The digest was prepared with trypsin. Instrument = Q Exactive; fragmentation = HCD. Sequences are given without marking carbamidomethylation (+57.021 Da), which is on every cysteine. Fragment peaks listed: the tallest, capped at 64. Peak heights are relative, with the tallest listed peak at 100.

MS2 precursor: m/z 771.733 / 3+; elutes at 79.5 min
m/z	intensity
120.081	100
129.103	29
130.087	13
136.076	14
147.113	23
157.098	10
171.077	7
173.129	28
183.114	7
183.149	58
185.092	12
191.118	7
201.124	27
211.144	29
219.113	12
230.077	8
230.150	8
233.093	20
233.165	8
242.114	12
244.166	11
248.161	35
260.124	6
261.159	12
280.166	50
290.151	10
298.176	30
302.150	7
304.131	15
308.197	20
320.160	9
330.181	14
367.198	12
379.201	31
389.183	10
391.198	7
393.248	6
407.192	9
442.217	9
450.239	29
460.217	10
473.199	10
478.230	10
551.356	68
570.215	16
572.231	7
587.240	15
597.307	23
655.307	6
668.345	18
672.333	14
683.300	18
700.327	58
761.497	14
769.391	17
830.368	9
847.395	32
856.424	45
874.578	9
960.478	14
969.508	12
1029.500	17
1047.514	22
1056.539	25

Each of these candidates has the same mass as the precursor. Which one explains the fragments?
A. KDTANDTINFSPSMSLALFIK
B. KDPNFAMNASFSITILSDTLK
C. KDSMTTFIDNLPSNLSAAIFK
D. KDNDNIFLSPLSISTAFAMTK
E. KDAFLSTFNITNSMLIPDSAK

Option D.

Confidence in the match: 99%
Assigned peaks:
- imm(F), 120.08
- y1-H2O, 129.10
- y1-NH3, 130.09
- y1, 147.11
- SP-CO internal, 157.10
- b3-NH3 2+, 171.08
- LS-CO internal, 173.13
- LS-H2O internal, 183.11
- PL-CO internal, 183.15
- SP internal, 185.09
- AF-CO internal, 191.12
- LS internal, 201.12
- PL internal, 211.14
- AF internal, 219.11
- DN internal, 230.08
- y2-H2O, 230.15
- IF-CO internal, 233.17
- STA-H2O internal, 242.11
- y2, 248.16
- STA internal, 260.12
- IF internal, 261.16
- LSP-H2O internal, 280.17
- y5-H2O 2+, 290.15
- LSP internal, 298.18
- TAF-H2O internal, 302.15
- AMT internal, 304.13
- TAF internal, 320.16
- a3, 330.18
- y3, 379.20
- TAFA internal, 391.20
- STAF internal, 407.19
- y4, 450.24
- b4, 473.20
- b5-NH3, 570.22
- b5, 587.24
- y5, 597.31
- y6, 668.35
- a6, 672.33
- b6-NH3, 683.30
- b6, 700.33
- y7, 769.39
- b7-NH3, 830.37
- b7, 847.40
- y8, 856.42
- b8, 960.48
- y9, 969.51
- b9-H2O, 1029.50
- b9, 1047.51
- y10, 1056.54